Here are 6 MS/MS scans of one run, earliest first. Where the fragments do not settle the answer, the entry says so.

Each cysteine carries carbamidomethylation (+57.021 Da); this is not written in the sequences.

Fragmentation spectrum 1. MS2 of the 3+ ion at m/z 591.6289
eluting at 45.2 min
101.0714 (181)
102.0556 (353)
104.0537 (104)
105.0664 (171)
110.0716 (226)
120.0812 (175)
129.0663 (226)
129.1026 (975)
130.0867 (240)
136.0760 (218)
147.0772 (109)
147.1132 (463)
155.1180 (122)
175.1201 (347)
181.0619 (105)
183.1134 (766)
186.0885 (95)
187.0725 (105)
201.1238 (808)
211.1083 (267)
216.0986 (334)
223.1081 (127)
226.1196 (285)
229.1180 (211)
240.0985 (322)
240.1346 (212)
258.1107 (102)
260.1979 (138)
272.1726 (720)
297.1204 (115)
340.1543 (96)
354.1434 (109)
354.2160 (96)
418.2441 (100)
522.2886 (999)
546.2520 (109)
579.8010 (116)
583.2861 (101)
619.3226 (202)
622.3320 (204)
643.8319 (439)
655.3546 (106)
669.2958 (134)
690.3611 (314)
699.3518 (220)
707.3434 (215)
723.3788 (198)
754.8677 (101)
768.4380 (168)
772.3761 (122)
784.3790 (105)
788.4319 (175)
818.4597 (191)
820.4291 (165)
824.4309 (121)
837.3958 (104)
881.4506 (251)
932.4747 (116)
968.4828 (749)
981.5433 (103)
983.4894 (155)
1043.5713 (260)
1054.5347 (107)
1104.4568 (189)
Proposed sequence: EVEQGADPQKACAQLK isolated at M+1, 99%
Molecular formula: C73H122N22O27S
Ion assignments:
101.0714 (181) imm(Q)
102.0556 (353) a1
104.0537 (104) n/a
105.0664 (171) n/a
110.0716 (226) n/a
120.0812 (175) n/a
129.0663 (226) n/a
129.1026 (975) y1-H2O
130.0867 (240) y1-NH3
136.0760 (218) n/a
147.0772 (109) n/a
147.1132 (463) y1
155.1180 (122) n/a
175.1201 (347) n/a
181.0619 (105) n/a
183.1134 (766) n/a
186.0885 (95) n/a
187.0725 (105) n/a
201.1238 (808) a2
211.1083 (267) b2-H2O
216.0986 (334) n/a
223.1081 (127) n/a
226.1196 (285) n/a
229.1180 (211) b2
240.0985 (322) n/a
240.1346 (212) n/a
258.1107 (102) n/a
260.1979 (138) y2
272.1726 (720) n/a
297.1204 (115) n/a
340.1543 (96) b3-H2O
354.1434 (109) n/a
354.2160 (96) int(PQK)
418.2441 (100) n/a
522.2886 (999) y9++
546.2520 (109) n/a
579.8010 (116) y10++
583.2861 (101) n/a
619.3226 (202) y5
622.3320 (204) n/a
643.8319 (439) y12++
655.3546 (106) n/a
669.2958 (134) n/a
690.3611 (314) y6
699.3518 (220) y13-NH3++
707.3434 (215) n/a
723.3788 (198) n/a
754.8677 (101) n/a
768.4380 (168) n/a
772.3761 (122) y14++
784.3790 (105) n/a
788.4319 (175) n/a
818.4597 (191) y7
820.4291 (165) n/a
824.4309 (121) n/a
837.3958 (104) n/a
881.4506 (251) n/a
932.4747 (116) n/a
968.4828 (749) n/a
981.5433 (103) n/a
983.4894 (155) n/a
1043.5713 (260) y9
1054.5347 (107) n/a
1104.4568 (189) n/a

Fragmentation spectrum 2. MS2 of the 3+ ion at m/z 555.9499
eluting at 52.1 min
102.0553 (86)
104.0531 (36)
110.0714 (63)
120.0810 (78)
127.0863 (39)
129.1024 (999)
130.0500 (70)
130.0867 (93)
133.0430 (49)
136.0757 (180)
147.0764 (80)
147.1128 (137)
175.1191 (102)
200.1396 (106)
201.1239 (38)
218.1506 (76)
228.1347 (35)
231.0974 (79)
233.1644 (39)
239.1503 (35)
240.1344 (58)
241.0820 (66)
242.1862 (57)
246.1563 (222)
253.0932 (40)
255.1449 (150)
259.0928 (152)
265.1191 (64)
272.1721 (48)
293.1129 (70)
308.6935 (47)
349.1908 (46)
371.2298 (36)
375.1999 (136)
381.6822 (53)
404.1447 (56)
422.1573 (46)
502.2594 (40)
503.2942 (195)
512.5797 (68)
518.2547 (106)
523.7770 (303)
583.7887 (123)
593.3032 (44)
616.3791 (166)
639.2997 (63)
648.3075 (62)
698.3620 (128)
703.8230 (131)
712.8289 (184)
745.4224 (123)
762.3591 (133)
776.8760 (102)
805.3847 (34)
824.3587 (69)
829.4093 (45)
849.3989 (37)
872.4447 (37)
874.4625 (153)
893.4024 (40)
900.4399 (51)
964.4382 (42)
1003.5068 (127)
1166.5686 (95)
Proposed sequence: VK[Methyl]EEYEEELKEAR, 75%
Ion assignments:
102.0553 (86) imm(E)
104.0531 (36) n/a
110.0714 (63) n/a
120.0810 (78) n/a
127.0863 (39) n/a
129.1024 (999) n/a
130.0500 (70) n/a
130.0867 (93) n/a
133.0430 (49) n/a
136.0757 (180) imm(Y)
147.0764 (80) n/a
147.1128 (137) n/a
175.1191 (102) y1
200.1396 (106) n/a
201.1239 (38) n/a
218.1506 (76) n/a
228.1347 (35) n/a
231.0974 (79) n/a
233.1644 (39) n/a
239.1503 (35) n/a
240.1344 (58) n/a
241.0820 (66) n/a
242.1862 (57) b2
246.1563 (222) y2
253.0932 (40) n/a
255.1449 (150) n/a
259.0928 (152) n/a
265.1191 (64) n/a
272.1721 (48) n/a
293.1129 (70) n/a
308.6935 (47) y5++
349.1908 (46) n/a
371.2298 (36) b3
375.1999 (136) y3
381.6822 (53) n/a
404.1447 (56) int(EEY-H2O)
422.1573 (46) int(EEY)
502.2594 (40) y8++
503.2942 (195) y4
512.5797 (68) n/a
518.2547 (106) n/a
523.7770 (303) n/a
583.7887 (123) y9++
593.3032 (44) n/a
616.3791 (166) y5
639.2997 (63) y10-H2O++
648.3075 (62) y10++
698.3620 (128) n/a
703.8230 (131) y11-H2O++
712.8289 (184) y11++
745.4224 (123) y6
762.3591 (133) n/a
776.8760 (102) n/a
805.3847 (34) n/a
824.3587 (69) n/a
829.4093 (45) n/a
849.3989 (37) n/a
872.4447 (37) n/a
874.4625 (153) y7
893.4024 (40) n/a
900.4399 (51) n/a
964.4382 (42) n/a
1003.5068 (127) y8
1166.5686 (95) y9

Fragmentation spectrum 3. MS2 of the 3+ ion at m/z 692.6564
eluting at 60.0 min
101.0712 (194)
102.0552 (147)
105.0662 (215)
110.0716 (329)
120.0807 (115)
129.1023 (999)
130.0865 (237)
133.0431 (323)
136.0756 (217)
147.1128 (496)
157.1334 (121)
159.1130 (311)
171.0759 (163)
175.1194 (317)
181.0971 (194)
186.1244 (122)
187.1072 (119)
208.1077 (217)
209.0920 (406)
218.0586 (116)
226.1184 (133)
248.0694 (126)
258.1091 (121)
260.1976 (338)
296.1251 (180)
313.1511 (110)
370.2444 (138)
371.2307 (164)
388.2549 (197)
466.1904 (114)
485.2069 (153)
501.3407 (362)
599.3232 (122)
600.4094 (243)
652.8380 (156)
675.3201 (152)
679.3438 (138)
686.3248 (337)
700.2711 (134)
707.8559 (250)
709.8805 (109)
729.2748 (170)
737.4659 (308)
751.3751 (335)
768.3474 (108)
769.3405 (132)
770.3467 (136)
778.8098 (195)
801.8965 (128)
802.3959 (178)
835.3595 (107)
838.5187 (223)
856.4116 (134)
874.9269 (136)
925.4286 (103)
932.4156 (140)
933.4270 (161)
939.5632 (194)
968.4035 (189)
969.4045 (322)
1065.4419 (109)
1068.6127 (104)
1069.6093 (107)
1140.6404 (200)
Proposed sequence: QPSCTSGCEETTHVIQLK isolated at M+1, 99%
Molecular formula: C84H139N25O32S2
Ion assignments:
101.0712 (194) a1
102.0552 (147) imm(E)
105.0662 (215) n/a
110.0716 (329) imm(H)
120.0807 (115) n/a
129.1023 (999) y1-H2O
130.0865 (237) y1-NH3
133.0431 (323) imm(C(cam))
136.0756 (217) n/a
147.1128 (496) y1
157.1334 (121) n/a
159.1130 (311) n/a
171.0759 (163) n/a
175.1194 (317) n/a
181.0971 (194) n/a
186.1244 (122) n/a
187.1072 (119) n/a
208.1077 (217) b2-H2O
209.0920 (406) b2-NH3
218.0586 (116) int(GC)
226.1184 (133) b2
248.0694 (126) int(SC)
258.1091 (121) n/a
260.1976 (338) y2
296.1251 (180) b3-NH3
313.1511 (110) b3
370.2444 (138) y3-H2O
371.2307 (164) y3-NH3
388.2549 (197) y3
466.1904 (114) n/a
485.2069 (153) n/a
501.3407 (362) y4
599.3232 (122) y10++
600.4094 (243) y5
652.8380 (156) n/a
675.3201 (152) n/a
679.3438 (138) y11++
686.3248 (337) prec-H2O+++
700.2711 (134) b7-H2O
707.8559 (250) y12++
709.8805 (109) n/a
729.2748 (170) b13-H2O++
737.4659 (308) y6
751.3751 (335) y13++
768.3474 (108) n/a
769.3405 (132) n/a
770.3467 (136) n/a
778.8098 (195) b14-H2O++
801.8965 (128) y14++
802.3959 (178) y14++ M+1
835.3595 (107) b15-H2O++
838.5187 (223) y7
856.4116 (134) n/a
874.9269 (136) n/a
925.4286 (103) y16++
932.4156 (140) n/a
933.4270 (161) n/a
939.5632 (194) y8
968.4035 (189) n/a
969.4045 (322) n/a
1065.4419 (109) n/a
1068.6127 (104) y9
1069.6093 (107) y9 M+1
1140.6404 (200) n/a

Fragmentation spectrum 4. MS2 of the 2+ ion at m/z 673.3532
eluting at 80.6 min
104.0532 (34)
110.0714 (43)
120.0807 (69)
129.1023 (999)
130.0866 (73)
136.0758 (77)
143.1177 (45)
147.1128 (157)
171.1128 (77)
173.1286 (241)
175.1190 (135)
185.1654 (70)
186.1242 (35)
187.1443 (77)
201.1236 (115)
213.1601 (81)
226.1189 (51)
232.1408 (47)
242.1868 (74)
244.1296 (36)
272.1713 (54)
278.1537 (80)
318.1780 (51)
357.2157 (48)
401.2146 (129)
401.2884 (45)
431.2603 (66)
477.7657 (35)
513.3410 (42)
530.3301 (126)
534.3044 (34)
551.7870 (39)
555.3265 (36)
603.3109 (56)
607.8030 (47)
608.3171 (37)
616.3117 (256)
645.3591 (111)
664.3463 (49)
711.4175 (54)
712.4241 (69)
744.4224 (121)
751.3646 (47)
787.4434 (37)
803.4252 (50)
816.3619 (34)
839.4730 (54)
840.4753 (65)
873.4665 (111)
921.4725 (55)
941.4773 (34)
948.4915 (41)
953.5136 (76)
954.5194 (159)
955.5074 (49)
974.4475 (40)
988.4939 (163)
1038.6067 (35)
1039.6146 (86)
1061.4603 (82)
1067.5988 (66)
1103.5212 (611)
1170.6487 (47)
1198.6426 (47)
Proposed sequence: LKDDEVDELLR isolated at M+1, 99%
Molecular formula: C57H97N15O22
Ion assignments:
104.0532 (34) n/a
110.0714 (43) n/a
120.0807 (69) n/a
129.1023 (999) n/a
130.0866 (73) n/a
136.0758 (77) n/a
143.1177 (45) n/a
147.1128 (157) n/a
171.1128 (77) n/a
173.1286 (241) n/a
175.1190 (135) y1
185.1654 (70) n/a
186.1242 (35) n/a
187.1443 (77) n/a
201.1236 (115) n/a
213.1601 (81) n/a
226.1189 (51) n/a
232.1408 (47) n/a
242.1868 (74) b2
244.1296 (36) n/a
272.1713 (54) n/a
278.1537 (80) n/a
318.1780 (51) n/a
357.2157 (48) b3
401.2146 (129) n/a
401.2884 (45) y3
431.2603 (66) n/a
477.7657 (35) n/a
513.3410 (42) n/a
530.3301 (126) y4
534.3044 (34) n/a
551.7870 (39) n/a
555.3265 (36) n/a
603.3109 (56) n/a
607.8030 (47) y10-NH3++
608.3171 (37) n/a
616.3117 (256) y10++
645.3591 (111) y5
664.3463 (49) prec-NH3++
711.4175 (54) n/a
712.4241 (69) n/a
744.4224 (121) y6
751.3646 (47) n/a
787.4434 (37) n/a
803.4252 (50) n/a
816.3619 (34) n/a
839.4730 (54) n/a
840.4753 (65) n/a
873.4665 (111) y7
921.4725 (55) n/a
941.4773 (34) n/a
948.4915 (41) n/a
953.5136 (76) n/a
954.5194 (159) n/a
955.5074 (49) n/a
974.4475 (40) n/a
988.4939 (163) y8
1038.6067 (35) n/a
1039.6146 (86) n/a
1061.4603 (82) n/a
1067.5988 (66) n/a
1103.5212 (611) y9
1170.6487 (47) n/a
1198.6426 (47) n/a

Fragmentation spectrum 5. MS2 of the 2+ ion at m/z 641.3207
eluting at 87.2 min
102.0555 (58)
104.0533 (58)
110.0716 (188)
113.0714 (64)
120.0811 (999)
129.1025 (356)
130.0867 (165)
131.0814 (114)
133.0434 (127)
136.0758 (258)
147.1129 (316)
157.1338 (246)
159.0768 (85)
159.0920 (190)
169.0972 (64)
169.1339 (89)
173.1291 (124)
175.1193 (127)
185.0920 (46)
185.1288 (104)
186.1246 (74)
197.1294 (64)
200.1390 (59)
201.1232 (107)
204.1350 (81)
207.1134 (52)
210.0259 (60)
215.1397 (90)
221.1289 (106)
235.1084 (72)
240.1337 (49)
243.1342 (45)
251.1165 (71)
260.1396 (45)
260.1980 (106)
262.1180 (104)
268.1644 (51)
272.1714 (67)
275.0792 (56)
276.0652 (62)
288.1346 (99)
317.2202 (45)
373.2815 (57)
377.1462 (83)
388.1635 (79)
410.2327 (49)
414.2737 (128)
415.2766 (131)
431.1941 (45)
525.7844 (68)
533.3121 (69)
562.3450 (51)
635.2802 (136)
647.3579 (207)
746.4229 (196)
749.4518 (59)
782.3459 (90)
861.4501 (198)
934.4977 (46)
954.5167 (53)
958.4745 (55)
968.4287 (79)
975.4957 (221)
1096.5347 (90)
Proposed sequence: GTFNDVNCLIK isolated at M+1, 99%
Molecular formula: C55H89N15O18S
Ion assignments:
102.0555 (58) n/a
104.0533 (58) n/a
110.0716 (188) n/a
113.0714 (64) n/a
120.0811 (999) imm(F)
129.1025 (356) y1-H2O
130.0867 (165) y1-NH3
131.0814 (114) a2
133.0434 (127) imm(C(cam))
136.0758 (258) n/a
147.1129 (316) y1
157.1338 (246) n/a
159.0768 (85) b2
159.0920 (190) n/a
169.0972 (64) n/a
169.1339 (89) n/a
173.1291 (124) n/a
175.1193 (127) n/a
185.0920 (46) n/a
185.1288 (104) n/a
186.1246 (74) n/a
197.1294 (64) n/a
200.1390 (59) n/a
201.1232 (107) n/a
204.1350 (81) n/a
207.1134 (52) n/a
210.0259 (60) n/a
215.1397 (90) n/a
221.1289 (106) n/a
235.1084 (72) n/a
240.1337 (49) n/a
243.1342 (45) n/a
251.1165 (71) n/a
260.1396 (45) n/a
260.1980 (106) y2
262.1180 (104) n/a
268.1644 (51) n/a
272.1714 (67) n/a
275.0792 (56) n/a
276.0652 (62) n/a
288.1346 (99) b3-H2O
317.2202 (45) n/a
373.2815 (57) y3
377.1462 (83) int(FND)
388.1635 (79) int(NCL)
410.2327 (49) n/a
414.2737 (128) n/a
415.2766 (131) n/a
431.1941 (45) n/a
525.7844 (68) n/a
533.3121 (69) y4
562.3450 (51) n/a
635.2802 (136) n/a
647.3579 (207) y5
746.4229 (196) y6
749.4518 (59) n/a
782.3459 (90) n/a
861.4501 (198) y7
934.4977 (46) n/a
954.5167 (53) n/a
958.4745 (55) y8-NH3
968.4287 (79) n/a
975.4957 (221) y8
1096.5347 (90) n/a

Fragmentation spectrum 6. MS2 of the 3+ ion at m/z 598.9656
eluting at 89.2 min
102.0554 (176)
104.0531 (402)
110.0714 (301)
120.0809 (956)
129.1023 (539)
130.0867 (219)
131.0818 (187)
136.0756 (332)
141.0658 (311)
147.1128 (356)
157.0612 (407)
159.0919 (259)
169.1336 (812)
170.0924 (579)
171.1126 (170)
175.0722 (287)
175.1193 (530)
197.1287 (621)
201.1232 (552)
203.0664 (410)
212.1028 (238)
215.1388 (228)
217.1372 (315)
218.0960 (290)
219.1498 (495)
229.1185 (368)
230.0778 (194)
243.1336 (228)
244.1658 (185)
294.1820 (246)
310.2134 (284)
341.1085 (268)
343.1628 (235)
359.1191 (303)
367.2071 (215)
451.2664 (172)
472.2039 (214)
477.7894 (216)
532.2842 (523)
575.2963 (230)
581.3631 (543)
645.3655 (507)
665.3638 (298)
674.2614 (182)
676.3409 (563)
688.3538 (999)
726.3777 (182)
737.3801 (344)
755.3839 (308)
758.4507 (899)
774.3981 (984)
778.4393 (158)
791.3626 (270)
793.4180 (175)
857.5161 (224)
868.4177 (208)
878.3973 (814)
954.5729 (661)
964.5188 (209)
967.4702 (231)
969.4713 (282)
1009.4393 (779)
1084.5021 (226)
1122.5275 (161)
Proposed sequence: NMPVIRDPDGNVYFR isolated at M+2, 65%
Ion assignments:
102.0554 (176) n/a
104.0531 (402) imm(M)
110.0714 (301) n/a
120.0809 (956) imm(F)
129.1023 (539) n/a
130.0867 (219) n/a
131.0818 (187) n/a
136.0756 (332) imm(Y)
141.0658 (311) n/a
147.1128 (356) n/a
157.0612 (407) n/a
159.0919 (259) n/a
169.1336 (812) n/a
170.0924 (579) n/a
171.1126 (170) n/a
175.0722 (287) n/a
175.1193 (530) y1
197.1287 (621) n/a
201.1232 (552) n/a
203.0664 (410) n/a
212.1028 (238) n/a
215.1388 (228) n/a
217.1372 (315) n/a
218.0960 (290) a2
219.1498 (495) n/a
229.1185 (368) n/a
230.0778 (194) n/a
243.1336 (228) y3++
244.1658 (185) n/a
294.1820 (246) n/a
310.2134 (284) int(PVI)
341.1085 (268) n/a
343.1628 (235) n/a
359.1191 (303) n/a
367.2071 (215) n/a
451.2664 (172) n/a
472.2039 (214) n/a
477.7894 (216) n/a
532.2842 (523) n/a
575.2963 (230) n/a
581.3631 (543) n/a
645.3655 (507) n/a
665.3638 (298) n/a
674.2614 (182) n/a
676.3409 (563) y11++
688.3538 (999) n/a
726.3777 (182) n/a
737.3801 (344) n/a
755.3839 (308) y6
758.4507 (899) n/a
774.3981 (984) y13++
778.4393 (158) n/a
791.3626 (270) n/a
793.4180 (175) n/a
857.5161 (224) n/a
868.4177 (208) n/a
878.3973 (814) n/a
954.5729 (661) n/a
964.5188 (209) n/a
967.4702 (231) y8
969.4713 (282) n/a
1009.4393 (779) n/a
1084.5021 (226) n/a
1122.5275 (161) n/a

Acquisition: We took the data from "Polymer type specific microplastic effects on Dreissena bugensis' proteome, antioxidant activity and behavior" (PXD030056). Origin (species): Dreissena rostriformis bugensis. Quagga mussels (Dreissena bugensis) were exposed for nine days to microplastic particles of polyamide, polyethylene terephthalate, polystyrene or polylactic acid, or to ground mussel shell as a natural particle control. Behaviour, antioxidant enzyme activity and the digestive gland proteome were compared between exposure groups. The sample: material: digestive gland. Digest: trypsin. The peptides were measured on Q Exactive HF-X.